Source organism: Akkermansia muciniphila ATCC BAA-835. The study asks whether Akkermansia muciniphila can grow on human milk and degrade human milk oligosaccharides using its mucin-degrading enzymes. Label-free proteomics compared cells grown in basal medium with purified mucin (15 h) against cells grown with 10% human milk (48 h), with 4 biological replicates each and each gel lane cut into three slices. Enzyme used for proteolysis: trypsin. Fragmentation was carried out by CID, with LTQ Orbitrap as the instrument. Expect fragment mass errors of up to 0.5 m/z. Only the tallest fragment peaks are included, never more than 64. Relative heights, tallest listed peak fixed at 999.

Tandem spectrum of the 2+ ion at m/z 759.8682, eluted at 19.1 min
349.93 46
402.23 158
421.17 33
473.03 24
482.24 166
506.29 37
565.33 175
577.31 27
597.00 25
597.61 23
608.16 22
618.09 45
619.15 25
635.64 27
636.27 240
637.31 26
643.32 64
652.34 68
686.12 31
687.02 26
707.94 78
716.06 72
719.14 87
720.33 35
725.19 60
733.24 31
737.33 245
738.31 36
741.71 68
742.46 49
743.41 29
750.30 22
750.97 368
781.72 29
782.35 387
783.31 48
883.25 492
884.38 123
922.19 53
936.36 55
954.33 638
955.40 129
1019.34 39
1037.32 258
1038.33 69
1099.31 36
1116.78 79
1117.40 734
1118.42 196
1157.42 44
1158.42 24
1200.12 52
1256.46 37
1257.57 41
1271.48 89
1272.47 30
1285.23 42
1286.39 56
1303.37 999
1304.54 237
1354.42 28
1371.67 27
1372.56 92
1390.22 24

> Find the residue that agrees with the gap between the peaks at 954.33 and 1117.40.
The residue mass of tyrosine (Y) is 163.06, which matches the gap of 163.07.

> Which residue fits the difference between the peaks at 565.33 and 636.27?
They sit 70.94 apart, and that matches alanine (A) (residue mass 71.04).

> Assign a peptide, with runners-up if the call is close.
SKWYATGQDYATK (almost certain)

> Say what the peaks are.
y4 (482.24) | y6 +QD (725.19) | y7 +G (782.35) | y8 +T (883.25) | y9 +A (954.33) | y10 +Y (1117.40) | y11 +W (1303.37) | y11++ (652.34) | b3 +SKW (402.23) | b4 +Y (565.33) | b5 +A (636.27) | b6 +T (737.33) | b8 +GQ (922.19) | b9 +D (1037.32) | b11 +YA (1271.48) | b12 +T (1372.56) | y9-H2O (936.36) | b6-H2O (719.14) | b9-H2O (1019.34) | b12-H2O (1354.42) | a5 (608.16) | parent-H2O++ (750.97) | b5 isotope (637.31) | b6 isotope (738.31) | y7 isotope (783.31) | y8 isotope (884.38) | y9 isotope (955.40) | b9 isotope (1038.33) | y10 isotope (1118.42) | b11 isotope (1272.47) | y11 isotope (1304.54)

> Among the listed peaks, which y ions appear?
y4, y6, y7, y8, y9, y10 and y11.

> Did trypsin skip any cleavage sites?
Yes; the enzyme missed 1, after K2.

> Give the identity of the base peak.
What appears at m/z 1303.37 is y11, namely the last 11 residues (WYATGQDYATK), charge 1+.

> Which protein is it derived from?
Small ribosomal subunit protein uS3 (rpsC, B2UMT3), residues 20 to 32.